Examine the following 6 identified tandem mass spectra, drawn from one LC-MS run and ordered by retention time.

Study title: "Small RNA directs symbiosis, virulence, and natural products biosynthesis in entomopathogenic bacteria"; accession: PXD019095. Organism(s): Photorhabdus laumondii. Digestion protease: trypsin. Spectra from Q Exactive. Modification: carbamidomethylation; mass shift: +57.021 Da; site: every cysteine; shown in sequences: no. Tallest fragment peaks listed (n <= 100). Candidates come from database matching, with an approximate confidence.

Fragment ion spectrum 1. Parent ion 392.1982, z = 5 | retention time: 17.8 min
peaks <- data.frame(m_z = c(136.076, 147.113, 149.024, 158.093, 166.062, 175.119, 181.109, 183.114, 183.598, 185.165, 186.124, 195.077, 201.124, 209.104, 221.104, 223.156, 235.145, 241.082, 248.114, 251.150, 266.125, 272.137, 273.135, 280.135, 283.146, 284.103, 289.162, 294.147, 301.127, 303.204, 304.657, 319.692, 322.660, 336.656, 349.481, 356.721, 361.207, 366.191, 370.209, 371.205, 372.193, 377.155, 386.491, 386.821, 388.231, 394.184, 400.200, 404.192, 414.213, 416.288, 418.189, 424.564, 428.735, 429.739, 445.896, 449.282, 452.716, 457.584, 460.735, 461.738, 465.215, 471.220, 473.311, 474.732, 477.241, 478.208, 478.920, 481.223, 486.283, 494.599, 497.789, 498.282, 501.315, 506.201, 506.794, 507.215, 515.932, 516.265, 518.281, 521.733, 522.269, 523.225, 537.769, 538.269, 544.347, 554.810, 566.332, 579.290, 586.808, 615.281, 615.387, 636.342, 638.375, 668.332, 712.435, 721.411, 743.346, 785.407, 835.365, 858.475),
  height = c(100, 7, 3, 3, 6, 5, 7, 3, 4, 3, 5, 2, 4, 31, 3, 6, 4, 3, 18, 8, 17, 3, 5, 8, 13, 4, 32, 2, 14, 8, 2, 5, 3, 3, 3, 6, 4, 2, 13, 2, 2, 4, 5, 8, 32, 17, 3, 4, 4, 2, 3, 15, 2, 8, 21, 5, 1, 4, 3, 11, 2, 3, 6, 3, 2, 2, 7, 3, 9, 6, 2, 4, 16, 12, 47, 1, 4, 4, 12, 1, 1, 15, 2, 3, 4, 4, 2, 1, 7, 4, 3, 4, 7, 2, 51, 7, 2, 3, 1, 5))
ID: HAGQEVYHIHM(ox)HLVGGR [99%]
PTMs: oxidation on M11
Molecular formula: C85H129N29O23S
Precursor error: +0.5 ppm
From protein: Purine nucleoside phosphoramidase (hinT, A0A6L9JI19)
Protein's organism: Photorhabdus laumondii
Neutral mass: 1955.955 Da
Peaks accounted for: Y immonium = 136.08; y1-NH3 = 158.09; y1 = 175.12; a2 = 181.11; b2 = 209.10; int. HI-CO = 223.16; b3-H2O = 248.11; int. HI = 251.15; b3 = 266.13; y3-NH3 = 272.14; int. YH-CO = 273.14; y3 = 289.16; int. YH = 301.13; y6 2+ = 319.69; a4 = 366.19; y4-NH3 = 371.21; b4-NH3 = 377.16; y4 = 388.23; b4 = 394.18; int. VYH = 400.20; int. YHI = 414.21; y8-CH4SO 2+ = 429.74; y11 3+ = 445.90; y8 2+ = 461.74; y12 3+ = 478.92; y9-CH4SO 2+ = 486.28; y5 = 501.32; b5-NH3 = 506.20; y9 2+ = 518.28; b5 = 523.23; y10-CH4SO 2+ = 554.81; y10 2+ = 586.81; y6 = 638.38; y7-CH4SO = 721.41; y7 = 785.41; y8-CH4SO = 858.48

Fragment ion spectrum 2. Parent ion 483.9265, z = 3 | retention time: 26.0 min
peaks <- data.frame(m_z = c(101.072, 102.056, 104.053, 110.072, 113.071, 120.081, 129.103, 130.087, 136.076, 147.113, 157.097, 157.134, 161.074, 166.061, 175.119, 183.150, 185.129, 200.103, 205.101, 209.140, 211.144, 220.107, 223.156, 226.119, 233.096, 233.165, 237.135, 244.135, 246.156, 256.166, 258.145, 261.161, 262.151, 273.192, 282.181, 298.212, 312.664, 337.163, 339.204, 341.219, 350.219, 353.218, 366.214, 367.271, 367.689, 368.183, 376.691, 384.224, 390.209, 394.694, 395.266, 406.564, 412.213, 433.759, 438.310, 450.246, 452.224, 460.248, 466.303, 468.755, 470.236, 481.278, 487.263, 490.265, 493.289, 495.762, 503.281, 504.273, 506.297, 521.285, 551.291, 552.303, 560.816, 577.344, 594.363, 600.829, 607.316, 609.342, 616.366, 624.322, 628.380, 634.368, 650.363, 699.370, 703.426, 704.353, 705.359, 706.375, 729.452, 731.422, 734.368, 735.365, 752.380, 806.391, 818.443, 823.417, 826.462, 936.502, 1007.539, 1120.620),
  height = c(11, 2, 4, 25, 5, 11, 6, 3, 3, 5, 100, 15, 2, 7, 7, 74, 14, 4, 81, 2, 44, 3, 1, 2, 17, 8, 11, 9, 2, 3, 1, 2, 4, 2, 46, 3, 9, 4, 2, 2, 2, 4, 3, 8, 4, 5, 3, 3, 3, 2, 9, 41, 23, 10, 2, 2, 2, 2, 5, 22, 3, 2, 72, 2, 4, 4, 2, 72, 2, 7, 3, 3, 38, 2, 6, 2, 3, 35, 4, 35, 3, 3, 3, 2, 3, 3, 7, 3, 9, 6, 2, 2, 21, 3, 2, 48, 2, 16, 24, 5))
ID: TMPLAIAQHPQSR [99%]
PTMs: none
Molecular formula: C62H104N20O18S
Precursor error: +1.3 ppm
From protein: Tyrosine decarboxylase (GPY51_04010, A0A6L9JNR2)
Protein's organism: Photorhabdus laumondii
Neutral mass: 1448.758 Da
Peaks accounted for: Q immonium = 101.07; M immonium = 104.05; H immonium = 110.07; int. LA-CO = 157.13; y1 = 175.12; int. PL-CO = 183.15; int. LA = 185.13; int. AQ = 200.10; a2 = 205.10; int. PL = 211.14; int. PQ = 226.12; b2 = 233.10; y4 2+ = 244.14; int. AIA = 256.17; y2 = 262.15; int. PLA = 282.18; int. LAI = 298.21; y5 2+ = 312.66; int. AQH = 337.16; y6-H2O 2+ = 367.69; y6-NH3 2+ = 368.18; y6 2+ = 376.69; int. AIAQ = 384.22; y3 = 390.21; int. PLAI = 395.27; y11 3+ = 406.56; y7 2+ = 412.21; y12 3+ = 450.25; int. PLAIA = 466.30; y8 2+ = 468.76; y4-NH3 = 470.24; y4 = 487.26; y9-NH3 2+ = 495.76; y9 2+ = 504.27; y10-NH3 2+ = 552.30; y10 2+ = 560.82; int. PLAIAQ = 594.36; y11-NH3 2+ = 600.83; y11 2+ = 609.34; y5 = 624.32; y6-H2O = 734.37; y6 = 752.38; y7-NH3 = 806.39; y7 = 823.42; y8 = 936.50; y9 = 1007.54; y10 = 1120.62

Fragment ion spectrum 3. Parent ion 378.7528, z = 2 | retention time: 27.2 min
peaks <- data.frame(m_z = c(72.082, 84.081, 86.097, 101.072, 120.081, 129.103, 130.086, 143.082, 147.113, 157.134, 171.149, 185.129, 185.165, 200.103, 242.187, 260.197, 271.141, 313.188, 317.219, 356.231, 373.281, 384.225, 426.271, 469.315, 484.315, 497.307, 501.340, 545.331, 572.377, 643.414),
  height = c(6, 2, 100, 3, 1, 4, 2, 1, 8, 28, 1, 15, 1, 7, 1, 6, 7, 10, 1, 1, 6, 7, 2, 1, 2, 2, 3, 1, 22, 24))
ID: LAAQLLK [99%]
PTMs: none
Molecular formula: C35H65N9O9
Precursor error: +0.7 ppm
From protein: Transcription termination/antitermination protein NusA (nusA, A0A6L9JKR9)
Protein's organism: Photorhabdus laumondii
Neutral mass: 755.491 Da
Peaks accounted for: K-NH3 immonium = 84.08; L/I immonium = 86.10; Q immonium = 101.07; y1-H2O = 129.10; y1-NH3 = 130.09; int. AA = 143.08; y1 = 147.11; a2 = 157.13; b2 = 185.13; int. AQ = 200.10; y2-H2O = 242.19; y2 = 260.20; int. AAQ = 271.14; int. AQL = 313.19; a4 = 356.23; y3 = 373.28; b4 = 384.23; int. AQLL = 426.27; a5 = 469.32; y4-NH3 = 484.32; b5 = 497.31; y4 = 501.34; y5 = 572.38; y6 = 643.41

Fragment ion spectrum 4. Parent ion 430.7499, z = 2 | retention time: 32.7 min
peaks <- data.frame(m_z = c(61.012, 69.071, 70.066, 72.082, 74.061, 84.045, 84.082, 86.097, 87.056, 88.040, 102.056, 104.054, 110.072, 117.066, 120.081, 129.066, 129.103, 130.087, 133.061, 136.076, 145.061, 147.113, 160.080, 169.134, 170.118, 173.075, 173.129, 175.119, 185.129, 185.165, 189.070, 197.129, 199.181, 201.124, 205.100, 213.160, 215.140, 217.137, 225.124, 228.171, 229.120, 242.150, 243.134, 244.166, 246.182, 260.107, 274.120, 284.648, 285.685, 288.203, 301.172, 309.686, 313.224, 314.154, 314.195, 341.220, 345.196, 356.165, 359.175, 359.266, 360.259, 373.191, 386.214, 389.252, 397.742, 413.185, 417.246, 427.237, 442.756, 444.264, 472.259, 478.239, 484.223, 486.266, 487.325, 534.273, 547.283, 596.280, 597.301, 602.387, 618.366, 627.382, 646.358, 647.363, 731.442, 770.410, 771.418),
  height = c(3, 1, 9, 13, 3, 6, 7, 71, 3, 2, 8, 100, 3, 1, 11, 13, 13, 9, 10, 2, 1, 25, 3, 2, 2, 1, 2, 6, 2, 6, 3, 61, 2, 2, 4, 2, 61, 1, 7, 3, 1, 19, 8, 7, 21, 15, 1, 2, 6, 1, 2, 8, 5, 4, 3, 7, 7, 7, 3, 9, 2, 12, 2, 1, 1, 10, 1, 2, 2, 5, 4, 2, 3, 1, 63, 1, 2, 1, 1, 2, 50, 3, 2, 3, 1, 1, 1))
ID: EIMGALVK [99%]
PTMs: none
Molecular formula: C38H69N9O11S
Precursor error: +1.8 ppm
From protein: YbgC/FadM family acyl-CoA thioesterase (GPY51_11100, A0A6L9JSC0)
Protein's organism: Photorhabdus laumondii
Neutral mass: 859.485 Da
Peaks accounted for: V immonium = 72.08; E-H2O immonium = 84.05; K-NH3 immonium = 84.08; L/I immonium = 86.10; a1 = 102.06; M immonium = 104.05; int. GA = 129.07; y1-H2O = 129.10; y1-NH3 = 130.09; y1 = 147.11; int. AL = 185.13; int. LV-CO = 185.17; int. MG = 189.07; int. LV = 213.16; a2 = 215.14; b2-H2O = 225.12; y2-H2O = 228.17; int. GAL = 242.15; b2 = 243.13; y5 2+ = 244.17; y2 = 246.18; int. MGA = 260.11; y6-NH3 2+ = 301.17; y6 2+ = 309.69; int. GALV = 341.22; b3-H2O = 356.17; y3 = 359.27; int. IMGA = 373.19; b4-H2O = 413.19; b5-H2O = 484.22; y5 = 487.33; y6 = 618.37; y7 = 731.44

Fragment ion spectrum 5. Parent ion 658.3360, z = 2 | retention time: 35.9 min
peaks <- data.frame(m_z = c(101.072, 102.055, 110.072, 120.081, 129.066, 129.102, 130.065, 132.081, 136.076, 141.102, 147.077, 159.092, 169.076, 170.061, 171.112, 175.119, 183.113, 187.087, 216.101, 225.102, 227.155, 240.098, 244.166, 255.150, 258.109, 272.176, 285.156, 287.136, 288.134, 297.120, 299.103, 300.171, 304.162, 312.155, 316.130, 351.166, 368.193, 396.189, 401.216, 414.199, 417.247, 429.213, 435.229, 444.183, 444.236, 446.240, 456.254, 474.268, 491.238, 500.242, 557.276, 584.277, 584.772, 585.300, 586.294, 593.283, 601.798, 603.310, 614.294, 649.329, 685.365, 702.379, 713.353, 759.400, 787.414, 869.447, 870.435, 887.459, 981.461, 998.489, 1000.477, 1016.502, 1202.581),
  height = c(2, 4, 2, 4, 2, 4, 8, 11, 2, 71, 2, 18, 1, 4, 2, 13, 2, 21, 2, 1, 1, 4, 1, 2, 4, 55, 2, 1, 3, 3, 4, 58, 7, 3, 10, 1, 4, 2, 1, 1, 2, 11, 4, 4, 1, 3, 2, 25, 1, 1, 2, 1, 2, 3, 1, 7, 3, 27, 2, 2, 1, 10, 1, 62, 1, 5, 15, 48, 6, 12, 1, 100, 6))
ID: LWEQGVEGIER [99%]
PTMs: none
Molecular formula: C58H90N16O19
Precursor error: +0.5 ppm
From protein: Phosphoadenosine 5'-phosphosulfate reductase (cysH, Q7MB85)
Protein's organism: Photorhabdus laumondii
Neutral mass: 1314.657 Da
Peaks accounted for: Q immonium = 101.07; E immonium = 102.06; W immonium = 159.09; int. GI = 171.11; y1 = 175.12; int. EQ-H2O = 240.10; int. EQ = 258.11; a2 = 272.18; int. QGV = 285.16; y2-NH3 = 287.14; int. WE-CO = 288.13; b2 = 300.17; y2 = 304.16; int. WE = 316.13; a3 = 401.22; int. EQGV = 414.20; y3 = 417.25; b3 = 429.21; y8-H2O 2+ = 435.23; int. WEQ = 444.18; y8 2+ = 444.24; y4-H2O = 456.25; y4 = 474.27; y9-NH3 2+ = 500.24; b4 = 557.28; y5-H2O = 585.30; a5 = 586.29; y10-NH3 2+ = 593.28; y10 2+ = 601.80; y5 = 603.31; b5 = 614.29; p-H2O 2+ = 649.33; y6 = 702.38; y7 = 759.40; y8-H2O = 869.45; y8-NH3 = 870.44; y8 = 887.46; y9-H2O = 998.49; y9 = 1016.50; y10 = 1202.58

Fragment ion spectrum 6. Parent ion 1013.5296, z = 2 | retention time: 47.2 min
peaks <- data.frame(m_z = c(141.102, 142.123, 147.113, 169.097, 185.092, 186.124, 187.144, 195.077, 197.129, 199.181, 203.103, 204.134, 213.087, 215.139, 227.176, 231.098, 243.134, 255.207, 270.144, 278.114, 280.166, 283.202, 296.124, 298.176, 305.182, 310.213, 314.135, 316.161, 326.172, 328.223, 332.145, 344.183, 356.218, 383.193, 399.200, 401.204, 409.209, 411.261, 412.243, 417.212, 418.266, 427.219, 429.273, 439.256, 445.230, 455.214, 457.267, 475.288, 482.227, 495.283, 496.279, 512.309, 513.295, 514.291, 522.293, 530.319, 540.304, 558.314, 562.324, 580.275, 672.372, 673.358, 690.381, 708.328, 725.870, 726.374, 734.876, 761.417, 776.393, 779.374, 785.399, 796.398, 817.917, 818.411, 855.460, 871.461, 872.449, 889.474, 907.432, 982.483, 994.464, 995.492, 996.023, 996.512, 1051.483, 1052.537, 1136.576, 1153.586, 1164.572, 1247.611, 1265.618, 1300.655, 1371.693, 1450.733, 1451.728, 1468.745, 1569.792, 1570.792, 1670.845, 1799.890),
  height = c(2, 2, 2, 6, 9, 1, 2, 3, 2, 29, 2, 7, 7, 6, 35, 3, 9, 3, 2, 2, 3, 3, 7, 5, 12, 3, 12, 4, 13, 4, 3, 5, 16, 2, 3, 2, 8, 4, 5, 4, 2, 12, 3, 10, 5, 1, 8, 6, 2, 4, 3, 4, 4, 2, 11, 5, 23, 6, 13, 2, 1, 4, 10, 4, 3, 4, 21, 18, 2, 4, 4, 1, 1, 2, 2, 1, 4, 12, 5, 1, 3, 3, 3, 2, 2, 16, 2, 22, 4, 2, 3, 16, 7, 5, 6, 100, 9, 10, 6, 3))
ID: LLETTPAFTYQAQSGLTGK [99%]
PTMs: none
Molecular formula: C91H144N22O30
Precursor error: +1.4 ppm
From protein: Membrane protein insertase YidC (yidC, A0A6L9JRY3)
Protein's organism: Photorhabdus laumondii
Neutral mass: 2025.045 Da
Peaks accounted for: int. PA-CO = 141.10; y1 = 147.11; int. PA = 169.10; int. TT-H2O = 185.09; y2-H2O = 186.12; int. LT-CO = 187.14; int. LT-H2O = 197.13; a2 = 199.18; int. TT = 203.10; y2 = 204.13; int. ET-H2O = 213.09; int. LT = 215.14; b2 = 227.18; int. ET = 231.10; int. LE = 243.13; int. TPA = 270.14; y3 = 305.18; int. ETT-H2O = 314.14; int. PAF = 316.16; int. LET-H2O = 326.17; a3 = 328.22; int. ETT = 332.15; int. LET = 344.18; b3 = 356.22; int. TPAF = 417.21; y4 = 418.27; a4 = 429.27; b4-H2O = 439.26; int. LETT = 445.23; b4 = 457.27; y5 = 475.29; a5 = 530.32; b5-H2O = 540.30; b5 = 558.31; y6 = 562.32; int. PAFTY = 580.28; y7-H2O = 672.37; y7-NH3 = 673.36; y7 = 690.38; int. PAFTYQ = 708.33; y14-H2O 2+ = 725.87; y14-H2O 2+ 13C = 726.37; y14 2+ = 734.88; y8 = 761.42; y15-H2O 2+ = 776.39; y15 2+ = 785.40; b8-H2O = 855.46; y9-H2O = 871.46; y9-NH3 = 872.45; y9 = 889.47; y10 = 1052.54; y11 = 1153.59; y12 = 1300.66; y13 = 1371.69; y14-H2O = 1450.73; y14-NH3 = 1451.73; y14 = 1468.75; y15 = 1569.79; y15 13C = 1570.79; y16 = 1670.85; y17 = 1799.89